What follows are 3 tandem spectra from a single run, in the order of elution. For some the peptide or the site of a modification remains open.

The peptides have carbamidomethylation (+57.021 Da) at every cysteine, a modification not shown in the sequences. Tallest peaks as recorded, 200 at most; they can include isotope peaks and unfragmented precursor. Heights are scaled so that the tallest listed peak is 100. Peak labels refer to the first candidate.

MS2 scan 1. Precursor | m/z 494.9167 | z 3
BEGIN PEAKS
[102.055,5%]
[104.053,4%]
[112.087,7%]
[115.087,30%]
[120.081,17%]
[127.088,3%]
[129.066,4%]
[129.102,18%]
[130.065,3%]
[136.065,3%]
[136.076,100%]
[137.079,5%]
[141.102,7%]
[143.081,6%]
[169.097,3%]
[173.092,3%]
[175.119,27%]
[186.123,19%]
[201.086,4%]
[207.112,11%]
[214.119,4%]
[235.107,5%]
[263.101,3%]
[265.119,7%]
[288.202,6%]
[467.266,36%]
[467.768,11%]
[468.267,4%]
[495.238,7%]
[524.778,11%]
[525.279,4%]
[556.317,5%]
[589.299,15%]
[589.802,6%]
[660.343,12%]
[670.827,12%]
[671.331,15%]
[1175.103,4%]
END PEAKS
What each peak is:
- 175.119: y1
- 467.266: y7^2
- 524.778: y8^2
- 589.299: y9^2
- 670.827: y10^2
- 143.081: b2
- 556.317: y4-NH3
- 115.087: a2
- 186.123: internal NV-CO
- 207.112: internal AY-CO
- 214.119: internal NV
- 235.107: internal AY
- 263.101: internal DF
- 102.055: E immonium
- 112.087: R-NH3 immonium
- 120.081: F immonium
- 136.076: Y immonium
- 137.079: Y immonium+i
- 467.768: y7^2+i
- 468.267: y7^2+2i
- 525.279: y8^2+i
- 589.802: y9^2+i
- 671.331: y10^2+i
Plausible peptides:
* AAYEDFNVQ(+0.98)LRR (favoured)
* AAYEDFN(+0.98)VQLRR (outside chance)
The fragments leave the site open.

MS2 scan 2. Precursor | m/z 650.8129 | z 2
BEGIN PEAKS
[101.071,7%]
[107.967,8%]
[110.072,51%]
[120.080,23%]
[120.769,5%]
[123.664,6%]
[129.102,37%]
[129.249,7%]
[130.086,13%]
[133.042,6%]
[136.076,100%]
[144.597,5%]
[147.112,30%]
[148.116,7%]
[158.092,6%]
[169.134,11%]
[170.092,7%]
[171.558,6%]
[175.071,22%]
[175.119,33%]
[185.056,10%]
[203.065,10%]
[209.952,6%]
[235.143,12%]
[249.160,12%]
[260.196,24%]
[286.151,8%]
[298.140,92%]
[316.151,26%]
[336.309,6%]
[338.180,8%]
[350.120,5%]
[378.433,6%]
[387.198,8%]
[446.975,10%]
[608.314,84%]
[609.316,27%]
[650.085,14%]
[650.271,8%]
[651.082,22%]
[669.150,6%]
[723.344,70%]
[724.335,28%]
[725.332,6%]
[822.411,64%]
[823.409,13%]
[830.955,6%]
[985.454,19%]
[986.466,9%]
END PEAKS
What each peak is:
- 175.119: y1
- 608.314: y5
- 723.344: y6
- 822.411: y7
- 985.454: y8
- 203.065: b2
- 316.151: b3
- 158.092: y1-NH3
- 286.151: y2-NH3
- 387.198: y3-NH3
- 185.056: b2-H2O
- 298.140: b3-H2O
- 175.071: a2
- 101.071: Q immonium
- 120.080: F immonium
- 136.076: Y immonium
- 609.316: y5+i
- 823.409: y7+i
- 986.466: y8+i
Plausible peptides:
* DSLYVN(+0.98)GFTQR (secure)

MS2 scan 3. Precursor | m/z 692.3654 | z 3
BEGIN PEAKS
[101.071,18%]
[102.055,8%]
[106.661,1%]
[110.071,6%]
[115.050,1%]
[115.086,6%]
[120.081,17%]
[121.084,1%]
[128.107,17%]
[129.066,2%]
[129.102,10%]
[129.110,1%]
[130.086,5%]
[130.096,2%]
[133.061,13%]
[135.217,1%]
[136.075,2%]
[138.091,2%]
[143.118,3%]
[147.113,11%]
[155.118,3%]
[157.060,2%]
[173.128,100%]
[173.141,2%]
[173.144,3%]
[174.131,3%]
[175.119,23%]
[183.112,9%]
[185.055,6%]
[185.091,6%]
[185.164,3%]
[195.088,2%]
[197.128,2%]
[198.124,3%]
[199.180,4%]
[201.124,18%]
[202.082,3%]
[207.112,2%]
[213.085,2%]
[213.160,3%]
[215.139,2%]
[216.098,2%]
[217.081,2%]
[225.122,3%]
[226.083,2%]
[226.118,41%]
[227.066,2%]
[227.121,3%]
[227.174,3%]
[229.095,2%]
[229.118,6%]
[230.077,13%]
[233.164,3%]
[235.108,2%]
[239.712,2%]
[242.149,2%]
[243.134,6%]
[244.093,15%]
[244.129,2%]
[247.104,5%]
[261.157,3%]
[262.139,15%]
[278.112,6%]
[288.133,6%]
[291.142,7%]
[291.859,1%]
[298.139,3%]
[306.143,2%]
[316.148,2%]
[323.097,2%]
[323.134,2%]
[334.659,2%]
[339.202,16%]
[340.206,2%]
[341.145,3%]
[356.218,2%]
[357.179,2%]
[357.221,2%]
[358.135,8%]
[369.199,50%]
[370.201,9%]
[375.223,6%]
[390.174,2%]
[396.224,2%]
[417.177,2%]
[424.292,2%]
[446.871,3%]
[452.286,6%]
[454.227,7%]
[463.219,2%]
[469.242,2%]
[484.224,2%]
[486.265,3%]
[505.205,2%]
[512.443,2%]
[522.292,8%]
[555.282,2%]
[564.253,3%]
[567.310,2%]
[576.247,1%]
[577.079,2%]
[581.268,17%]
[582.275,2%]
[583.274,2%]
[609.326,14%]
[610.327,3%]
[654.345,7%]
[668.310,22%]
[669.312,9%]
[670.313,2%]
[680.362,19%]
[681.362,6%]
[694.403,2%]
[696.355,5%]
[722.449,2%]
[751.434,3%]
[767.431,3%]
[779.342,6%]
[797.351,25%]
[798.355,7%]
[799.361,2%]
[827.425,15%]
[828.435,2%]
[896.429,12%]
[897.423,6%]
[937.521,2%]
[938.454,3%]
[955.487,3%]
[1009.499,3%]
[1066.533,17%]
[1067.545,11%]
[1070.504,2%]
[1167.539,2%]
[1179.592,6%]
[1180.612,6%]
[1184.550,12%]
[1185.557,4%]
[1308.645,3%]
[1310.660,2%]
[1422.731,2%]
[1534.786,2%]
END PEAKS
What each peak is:
- 175.119: y1
- 369.199: y3
- 484.224: y4
- 581.268: y5
- 291.142: y5^2
- 668.310: y6
- 334.659: y6^2
- 797.351: y7
- 896.429: y8
- 1009.499: y9
- 1066.533: y10
- 1179.592: y11
- 1308.645: y12
- 201.124: b2
- 316.148: b3
- 654.345: b6
- 767.431: b7
- 564.253: y5-NH3
- 779.342: y7-H2O
- 390.174: y7-H2O^2
- 183.112: b2-H2O
- 298.139: b3-H2O
- 173.128: a2
- 185.091: internal SP
- 185.164: internal LV-CO
- 195.088: internal GH
- 198.124: internal PQ-CO
- 199.180: internal LL-CO
- 213.085: internal DP
- 213.160: internal LV
- 215.139: internal LE-CO
- 217.081: internal TD
- 225.122: internal LE-H2O
- 226.118: internal PQ
- 227.174: internal LL
- 229.118: internal VQ(+0.98)
- 242.149: internal QL
- 243.134: internal LE
- 339.202: internal PQL
- 341.145: internal DPQ
- 356.218: internal LLE
- 452.286: internal PQLL
- 454.227: internal DPQL
- 101.071: Q immonium
- 102.055: E immonium
- 110.071: H immonium
- 174.131: a2+i
- 227.121: internal PQ+i
- 340.206: internal PQL+i
- 370.201: y3+i
- 582.275: y5+i
- 669.312: y6+i
- 670.313: y6+2i
- 798.355: y7+i
- 799.361: y7+2i
- 1067.545: y10+i
Plausible peptides:
* VTDPQLLELGLVQ(+0.98)SPDGHR (secure)

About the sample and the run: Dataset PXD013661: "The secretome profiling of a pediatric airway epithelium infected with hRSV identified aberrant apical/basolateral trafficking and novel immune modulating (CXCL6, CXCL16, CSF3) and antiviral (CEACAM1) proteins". Sample species: Homo sapiens. Secretome of well-differentiated pediatric bronchial epithelial cultures was profiled after hRSV infection or mock infection. Apical and basolateral secretions were collected at 96 hours post-infection from cultures of three donors and compared by label-free proteomics. Experimental condition: material: well-differentiated pediatric bronchial epithelial cell culture secretome; time: 96 hours post-infection. Protease used: trypsin. Fragment spectra were generated by HCD and measured on Q Exactive.